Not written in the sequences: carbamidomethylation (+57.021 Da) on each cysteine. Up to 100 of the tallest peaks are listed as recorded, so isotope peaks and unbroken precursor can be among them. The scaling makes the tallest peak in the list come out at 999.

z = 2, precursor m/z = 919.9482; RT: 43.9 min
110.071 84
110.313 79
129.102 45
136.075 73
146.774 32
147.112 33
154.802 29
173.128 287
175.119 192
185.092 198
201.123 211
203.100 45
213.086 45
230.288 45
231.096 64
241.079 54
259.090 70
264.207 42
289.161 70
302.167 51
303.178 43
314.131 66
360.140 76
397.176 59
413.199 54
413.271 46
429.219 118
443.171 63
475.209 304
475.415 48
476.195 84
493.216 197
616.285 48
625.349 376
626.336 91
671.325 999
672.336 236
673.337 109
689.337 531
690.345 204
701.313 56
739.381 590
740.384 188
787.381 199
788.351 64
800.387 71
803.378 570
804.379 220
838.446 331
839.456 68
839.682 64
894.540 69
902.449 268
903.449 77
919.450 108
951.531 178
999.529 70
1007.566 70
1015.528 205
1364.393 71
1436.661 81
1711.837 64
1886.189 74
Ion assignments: 136.075 imm(Y); 173.128 a2; 175.119 y1; 201.123 b2; 289.161 y2; 302.167 b3; 360.140 int(TEE); 429.219 y4-CH4SO; 475.209 y4-H2O; 476.195 y4-NH3; 493.216 y4; 689.337 y6; 690.345 y6 isotope; 739.381 y7-CH4SO; 740.384 y7-CH4SO isotope; 803.378 y7; 804.379 y7 isotope; 838.446 y8-CH4SO; 839.456 y8-CH4SO isotope; 902.449 y8; 903.449 y8 isotope; 951.531 y9-CH4SO; 1015.528 y9; 1436.661 y12
Call: TVTTEEYLVNPVGM[Oxidation]NR, 99%
PTMs: oxidation on M14
Chemical formula: C78H127N21O28S
Protein: Sex comb on midleg-like protein 4 (SCML4, Q8N228)
Position in protein: 230-245
Taxon: Homo sapiens

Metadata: Species: Homo sapiens. Protease for the digest: trypsin. MS/MS fragmentation: HCD.